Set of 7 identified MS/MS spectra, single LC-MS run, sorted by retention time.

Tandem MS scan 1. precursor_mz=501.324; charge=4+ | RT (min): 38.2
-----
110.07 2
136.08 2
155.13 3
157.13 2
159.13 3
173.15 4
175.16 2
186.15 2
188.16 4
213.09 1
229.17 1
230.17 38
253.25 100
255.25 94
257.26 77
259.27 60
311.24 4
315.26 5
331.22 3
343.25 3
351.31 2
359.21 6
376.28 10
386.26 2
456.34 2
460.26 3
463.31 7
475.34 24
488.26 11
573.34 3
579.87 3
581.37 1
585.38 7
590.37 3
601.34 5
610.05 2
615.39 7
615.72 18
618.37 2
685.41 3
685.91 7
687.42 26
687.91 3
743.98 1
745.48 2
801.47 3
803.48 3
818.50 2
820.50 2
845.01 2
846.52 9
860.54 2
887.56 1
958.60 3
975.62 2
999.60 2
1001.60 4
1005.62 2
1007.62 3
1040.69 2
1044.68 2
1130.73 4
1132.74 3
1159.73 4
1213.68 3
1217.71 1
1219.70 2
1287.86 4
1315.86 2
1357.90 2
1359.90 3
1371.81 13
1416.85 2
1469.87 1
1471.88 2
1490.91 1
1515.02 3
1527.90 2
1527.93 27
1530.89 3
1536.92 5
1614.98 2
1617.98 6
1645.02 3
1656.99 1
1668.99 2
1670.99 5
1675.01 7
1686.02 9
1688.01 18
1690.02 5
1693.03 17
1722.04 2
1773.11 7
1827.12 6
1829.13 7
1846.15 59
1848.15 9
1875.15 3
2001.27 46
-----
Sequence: (+229.16)-EEIK(+229.16)K(+229.16)PDVK(+229.16), good, 90%
Matched peaks:
230.17 → whole tag
331.22 → a1
359.21 → b1
376.28 → y1
460.26 → a2
475.34 → y2
488.26 → b2
573.34 → a3
590.37 → y3
601.34 → b3
687.42 → y4
958.60 → b4
1044.68 → y5
1287.86 → a5
1315.86 → b5
1515.02 → y7
1527.93 → b7

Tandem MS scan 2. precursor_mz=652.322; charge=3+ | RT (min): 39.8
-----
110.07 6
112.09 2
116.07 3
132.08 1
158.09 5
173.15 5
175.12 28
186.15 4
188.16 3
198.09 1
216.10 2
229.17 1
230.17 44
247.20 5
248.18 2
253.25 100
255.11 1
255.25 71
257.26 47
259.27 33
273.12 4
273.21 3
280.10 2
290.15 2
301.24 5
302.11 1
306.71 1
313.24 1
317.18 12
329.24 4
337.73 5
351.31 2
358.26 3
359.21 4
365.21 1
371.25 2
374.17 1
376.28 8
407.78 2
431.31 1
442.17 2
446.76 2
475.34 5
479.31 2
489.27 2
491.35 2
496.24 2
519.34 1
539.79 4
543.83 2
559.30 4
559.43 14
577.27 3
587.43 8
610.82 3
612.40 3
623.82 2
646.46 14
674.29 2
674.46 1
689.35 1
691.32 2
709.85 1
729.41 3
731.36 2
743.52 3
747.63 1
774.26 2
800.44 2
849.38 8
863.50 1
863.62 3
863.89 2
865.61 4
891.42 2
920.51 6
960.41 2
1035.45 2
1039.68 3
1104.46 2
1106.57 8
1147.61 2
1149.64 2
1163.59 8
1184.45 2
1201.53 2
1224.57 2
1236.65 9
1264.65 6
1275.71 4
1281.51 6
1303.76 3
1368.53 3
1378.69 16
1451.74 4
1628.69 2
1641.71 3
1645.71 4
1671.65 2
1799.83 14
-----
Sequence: [+229.1629]-K[+229.1629]SPC[+45.9877]GEGTNTWDR, good, 90%
Matched peaks:
112.09 → imm(R-NH3)
158.09 → y1-NH3
175.12 → y1
230.17 → whole tag
273.12 → y2-NH3
290.15 → y2
337.73 → b2^2
374.17 → int GTNT
489.27 → b5^2
559.43 → a1
577.27 → y4
587.43 → b1
623.82 → b8-H2O^2
646.46 → a2
674.29 → y5-NH3
674.46 → b2
691.32 → y5
731.36 → b10-H2O^2
743.52 → a3
849.38 → y7
920.51 → b4
960.41 → y8-H2O
1035.45 → y9
1106.57 → b6
1163.59 → b7
1184.45 → y10
1236.65 → a8
1264.65 → b8
1281.51 → y11
1368.53 → y12
1378.69 → b9

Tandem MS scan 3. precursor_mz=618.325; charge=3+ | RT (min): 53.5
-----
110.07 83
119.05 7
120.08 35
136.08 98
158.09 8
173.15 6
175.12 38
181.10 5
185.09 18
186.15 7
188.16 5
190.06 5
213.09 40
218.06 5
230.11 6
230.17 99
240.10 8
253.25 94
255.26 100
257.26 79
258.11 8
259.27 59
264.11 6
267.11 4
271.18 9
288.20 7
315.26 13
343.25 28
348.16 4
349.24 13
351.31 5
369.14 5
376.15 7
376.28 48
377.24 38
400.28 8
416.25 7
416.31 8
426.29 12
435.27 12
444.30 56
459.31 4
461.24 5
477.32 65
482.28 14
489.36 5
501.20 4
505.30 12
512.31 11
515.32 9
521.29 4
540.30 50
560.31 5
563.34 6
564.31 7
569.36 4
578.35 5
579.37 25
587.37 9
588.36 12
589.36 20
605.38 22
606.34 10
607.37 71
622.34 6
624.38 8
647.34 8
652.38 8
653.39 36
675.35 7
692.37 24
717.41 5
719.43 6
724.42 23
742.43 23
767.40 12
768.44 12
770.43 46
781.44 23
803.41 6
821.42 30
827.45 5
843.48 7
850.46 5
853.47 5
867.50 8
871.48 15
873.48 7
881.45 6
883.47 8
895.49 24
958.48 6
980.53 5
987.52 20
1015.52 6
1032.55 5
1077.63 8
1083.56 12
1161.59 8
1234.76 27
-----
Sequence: (+229.16)-FYLAGNHEQEFLR, firm, 99%
Matched peaks:
110.07 → imm(H)
120.08 → imm(F)
136.08 → imm(Y)
158.09 → y1-NH3
175.12 → y1
230.17 → whole tag
271.18 → y2-NH3
288.20 → y2
349.24 → a1
377.24 → b1
435.27 → y3
512.31 → a2
540.30 → b2
564.31 → y4
653.39 → b3
675.35 → y5-NH3
692.37 → y5
724.42 → b4
781.44 → b5
803.41 → y6-H2O
821.42 → y6
867.50 → a6
895.49 → b6
958.48 → y7
1015.52 → b7-NH3
1032.55 → b7
1161.59 → b8
Looks chimeric with: (+229.16)-LTYYTPDYQTK(+229.16) [z=3] - y1 376.28, b2 444.30, y2 477.32, y3 605.38, b3 607.37, y4 768.44, b4 770.43, b5 871.48, y5 883.47, y6 980.53, b7 1083.56

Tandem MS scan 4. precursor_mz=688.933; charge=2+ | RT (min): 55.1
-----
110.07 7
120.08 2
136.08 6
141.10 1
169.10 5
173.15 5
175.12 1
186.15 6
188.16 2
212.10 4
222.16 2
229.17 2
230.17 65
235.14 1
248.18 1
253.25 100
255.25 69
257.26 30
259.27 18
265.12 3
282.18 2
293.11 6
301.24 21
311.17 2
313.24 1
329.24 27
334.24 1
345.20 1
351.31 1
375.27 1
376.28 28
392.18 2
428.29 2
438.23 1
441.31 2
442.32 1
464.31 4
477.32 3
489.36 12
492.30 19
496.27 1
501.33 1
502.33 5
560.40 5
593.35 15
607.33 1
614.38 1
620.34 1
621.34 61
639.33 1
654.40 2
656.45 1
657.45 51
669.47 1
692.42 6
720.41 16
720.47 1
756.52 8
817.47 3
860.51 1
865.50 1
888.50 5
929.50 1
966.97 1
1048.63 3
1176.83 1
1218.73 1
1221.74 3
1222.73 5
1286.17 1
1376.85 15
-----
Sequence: (+229.16)-VYEVPAIK(+229.16), firm, 99%
Matched peaks:
136.08 → imm(Y)
141.10 → int PA-CO
169.10 → int PA
230.17 → whole tag
265.12 → int YE-CO
282.18 → int PAI
293.11 → int YE
301.24 → a1
329.24 → b1
376.28 → y1
392.18 → int YEV
464.31 → a2
489.36 → y2
492.30 → b2
560.40 → y3
593.35 → a3
621.34 → b3
657.45 → y4
692.42 → a4
720.41 → b4
756.52 → y5
817.47 → b5
860.51 → a6
888.50 → b6
1048.63 → y7
1376.85 → parent

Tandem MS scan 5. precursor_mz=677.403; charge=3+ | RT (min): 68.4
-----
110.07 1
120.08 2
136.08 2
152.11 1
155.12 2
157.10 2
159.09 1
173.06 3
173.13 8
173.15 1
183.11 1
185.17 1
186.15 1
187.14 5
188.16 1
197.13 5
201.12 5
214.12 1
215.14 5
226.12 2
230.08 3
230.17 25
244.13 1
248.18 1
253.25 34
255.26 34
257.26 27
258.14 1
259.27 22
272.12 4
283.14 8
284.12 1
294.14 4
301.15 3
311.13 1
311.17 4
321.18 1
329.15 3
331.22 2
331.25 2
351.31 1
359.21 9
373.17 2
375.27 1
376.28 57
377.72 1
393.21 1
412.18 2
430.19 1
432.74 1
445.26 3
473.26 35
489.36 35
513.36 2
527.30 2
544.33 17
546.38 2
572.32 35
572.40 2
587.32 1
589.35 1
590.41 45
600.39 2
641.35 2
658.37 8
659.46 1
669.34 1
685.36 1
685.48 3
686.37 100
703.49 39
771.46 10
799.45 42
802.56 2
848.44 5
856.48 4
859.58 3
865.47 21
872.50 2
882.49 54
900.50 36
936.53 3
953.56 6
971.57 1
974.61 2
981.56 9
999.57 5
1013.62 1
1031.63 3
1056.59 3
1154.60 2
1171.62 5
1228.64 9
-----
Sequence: (+229.16)-ENVNITVGDGVLTIK(+229.16), firm, 99%
Matched peaks:
157.10 → int VG
173.06 → int GD
173.13 → int TV-CO
183.11 → int TV-H2O
187.14 → int IT-CO
197.13 → int IT-H2O
201.12 → int TV
214.12 → int NV
215.14 → int IT
230.08 → int GDG
230.17 → whole tag
258.14 → int TVG
272.12 → int VGD
329.15 → int VGDG
331.22 → a1
359.21 → b1
373.17 → int TVGD
376.28 → y1
445.26 → a2
473.26 → b2
489.36 → y2
544.33 → a3
572.32 → b3
572.40 → y3-H2O
590.41 → y3
658.37 → a4
669.34 → b4-NH3
685.48 → y4-H2O
686.37 → b4
703.49 → y4
771.46 → a5
799.45 → b5
802.56 → y5
859.58 → y6
872.50 → a6
882.49 → b6-H2O
900.50 → b6
971.57 → a7
974.61 → y7
981.56 → b7-H2O
999.57 → b7
1013.62 → y8-H2O
1031.63 → y8
1056.59 → b8
1154.60 → b9-NH3
1171.62 → b9
1228.64 → b10

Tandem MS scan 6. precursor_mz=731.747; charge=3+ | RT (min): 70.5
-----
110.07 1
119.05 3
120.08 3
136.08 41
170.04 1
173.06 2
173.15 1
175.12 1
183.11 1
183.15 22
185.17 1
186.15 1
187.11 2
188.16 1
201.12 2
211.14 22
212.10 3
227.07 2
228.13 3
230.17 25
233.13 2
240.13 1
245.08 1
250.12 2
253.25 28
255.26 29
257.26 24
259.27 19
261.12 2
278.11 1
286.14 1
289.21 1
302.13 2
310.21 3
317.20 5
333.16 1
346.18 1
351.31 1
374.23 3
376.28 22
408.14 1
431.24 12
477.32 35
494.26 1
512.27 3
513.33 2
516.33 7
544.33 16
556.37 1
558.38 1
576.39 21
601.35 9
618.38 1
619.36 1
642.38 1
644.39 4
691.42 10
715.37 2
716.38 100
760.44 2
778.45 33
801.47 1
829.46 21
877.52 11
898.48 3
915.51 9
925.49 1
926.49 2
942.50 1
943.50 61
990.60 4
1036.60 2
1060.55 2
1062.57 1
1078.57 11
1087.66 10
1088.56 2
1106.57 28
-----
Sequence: (+229.16)-SGGLGDLNYPLVSDVTK(+229.16), firm, 99%
Matched peaks:
136.08 → imm(Y)
173.06 → int GD
183.11 → int VT-H2O
183.15 → int PL-CO
187.11 → int VS
201.12 → int VT
211.14 → int PL
228.13 → int LN
230.17 → whole tag
233.13 → int YP-CO
250.12 → int NY-CO
261.12 → int YP
278.11 → int NY
286.14 → int LGD
289.21 → a1
302.13 → int VSD
310.21 → int PLV
317.20 → b1
374.23 → b2
376.28 → y1
431.24 → b3
477.32 → y2
512.27 → int PLVSD
516.33 → a4
544.33 → b4
558.38 → y3-H2O
576.39 → y3
601.35 → b5
691.42 → y4
716.38 → b6
760.44 → y5-H2O
778.45 → y5
801.47 → a7
829.46 → b7
877.52 → y6
915.51 → a8
925.49 → b8-H2O
926.49 → b8-NH3
943.50 → b8
990.60 → y7
1078.57 → a9
1087.66 → y8
1088.56 → b9-H2O
1106.57 → b9

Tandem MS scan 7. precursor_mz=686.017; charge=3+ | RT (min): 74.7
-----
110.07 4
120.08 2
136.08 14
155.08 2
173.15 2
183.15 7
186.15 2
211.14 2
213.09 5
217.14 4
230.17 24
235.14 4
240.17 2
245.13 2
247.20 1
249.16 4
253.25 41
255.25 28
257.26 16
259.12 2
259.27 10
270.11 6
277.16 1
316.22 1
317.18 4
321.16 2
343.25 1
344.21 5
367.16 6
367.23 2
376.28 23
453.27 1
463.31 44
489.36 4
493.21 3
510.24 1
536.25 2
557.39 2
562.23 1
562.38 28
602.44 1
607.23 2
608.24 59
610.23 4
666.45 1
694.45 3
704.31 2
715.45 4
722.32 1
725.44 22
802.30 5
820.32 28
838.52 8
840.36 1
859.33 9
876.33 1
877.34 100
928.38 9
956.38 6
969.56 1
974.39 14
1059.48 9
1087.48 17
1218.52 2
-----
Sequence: [+229.1629]-NC[+45.9877]DPDGPLMLYVSK[+229.1629], good, 90%
Matched peaks:
136.08 → imm(Y)
155.08 → int GP
183.15 → int PL-CO
211.14 → int PL
213.09 → int DP
217.14 → int LM-CO
230.17 → whole tag
245.13 → int LM
249.16 → int LY-CO
270.11 → int PDG
277.16 → int LY
316.22 → a1
344.21 → b1
367.16 → int PDGP
376.28 → y1
463.31 → y2
493.21 → b2
562.38 → y3
608.24 → b3
725.44 → y4
802.30 → b5-H2O
820.32 → b5
838.52 → y5
859.33 → b6-H2O
877.34 → b6
956.38 → b7-H2O
969.56 → y6
974.39 → b7
1059.48 → a8
1087.48 → b8
1218.52 → b9

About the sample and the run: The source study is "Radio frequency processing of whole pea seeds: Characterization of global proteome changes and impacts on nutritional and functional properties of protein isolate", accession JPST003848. Material from Lathyrus oleraceus subsp. oleraceus was analysed. Digestion: trypsin. Mass spectrometer used: Q Exactive.